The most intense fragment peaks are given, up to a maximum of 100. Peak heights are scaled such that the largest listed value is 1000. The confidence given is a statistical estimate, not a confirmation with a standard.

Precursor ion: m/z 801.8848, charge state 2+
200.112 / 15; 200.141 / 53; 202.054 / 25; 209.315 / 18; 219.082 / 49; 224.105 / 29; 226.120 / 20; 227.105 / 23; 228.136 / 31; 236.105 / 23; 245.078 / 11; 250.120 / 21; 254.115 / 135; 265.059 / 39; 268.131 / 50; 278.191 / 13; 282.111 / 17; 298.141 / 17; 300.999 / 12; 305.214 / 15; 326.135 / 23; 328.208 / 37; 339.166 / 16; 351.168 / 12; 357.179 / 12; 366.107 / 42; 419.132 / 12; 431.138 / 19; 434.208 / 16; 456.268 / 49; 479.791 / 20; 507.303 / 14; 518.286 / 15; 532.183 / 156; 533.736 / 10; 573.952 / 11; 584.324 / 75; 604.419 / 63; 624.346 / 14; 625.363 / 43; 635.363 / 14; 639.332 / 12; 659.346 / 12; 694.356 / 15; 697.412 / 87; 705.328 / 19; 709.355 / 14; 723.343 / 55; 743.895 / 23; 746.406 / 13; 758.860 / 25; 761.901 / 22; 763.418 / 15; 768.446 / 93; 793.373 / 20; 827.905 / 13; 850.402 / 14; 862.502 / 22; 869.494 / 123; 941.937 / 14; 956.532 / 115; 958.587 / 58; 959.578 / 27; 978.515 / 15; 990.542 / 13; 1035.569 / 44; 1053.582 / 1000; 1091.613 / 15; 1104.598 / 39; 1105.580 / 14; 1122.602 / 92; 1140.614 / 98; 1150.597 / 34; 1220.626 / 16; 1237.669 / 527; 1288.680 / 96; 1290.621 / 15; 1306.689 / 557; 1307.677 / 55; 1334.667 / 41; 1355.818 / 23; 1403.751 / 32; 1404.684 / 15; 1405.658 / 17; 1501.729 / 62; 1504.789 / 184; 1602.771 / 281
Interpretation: TPS[Phospho]PSPSTALQQFR[Label:13C(6)]
ID confidence: medium, 80%
Alternative assignments: T[Phospho]PSPSPSTALQQFR[Label:13C(6)] (very low, 20%)
Too few site-determining ions to place the modification firmly.
Protein: Exonuclease 1 (EXO1, Q9UQ84) | Protein positions: 621-634 | Organism: Homo sapiens | Observed mass: 1601.755 Da
Fragment assignments (first sequence): internal-PS[Phospho] = 265.059 | b(3)-H3PO4+ = 268.131 | y(2)+ = 328.208 | internal-PSTA = 357.179 | b(3)+ = 366.107 | y(3)+ = 456.268 | y(9)-H2O++ = 518.286 | b(5)-H2O+ = 532.183 | y(4)+ = 584.324 | y(5)+ = 697.412 | y(6)+ = 768.446 | p-NH3++ = 793.373 | y(7)+ = 869.494 | y(8)+ = 956.532 | y(9)-H2O+ = 1035.569 | y(9)+ = 1053.582 | y(10)-H2O+ = 1122.602 | y(10)+ = 1140.614 | y(11)-NH3+ = 1220.626 | y(11)+ = 1237.669 | y(12)-H3PO4+ = 1306.689 | y(13)-H3PO4+ = 1403.751 | y(12)+ = 1404.684 | y(13)+ = 1501.729 | p+ = 1602.771

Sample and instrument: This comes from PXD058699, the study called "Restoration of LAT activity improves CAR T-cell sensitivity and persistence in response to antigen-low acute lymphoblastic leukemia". Sample: Homo sapiens. Enzymatic digestion was performed using trypsin. Instrument of acquisition: Q Exactive HF-X. Processing: isotope clusters collapsed and converted to charge 1; other peaks left as measured.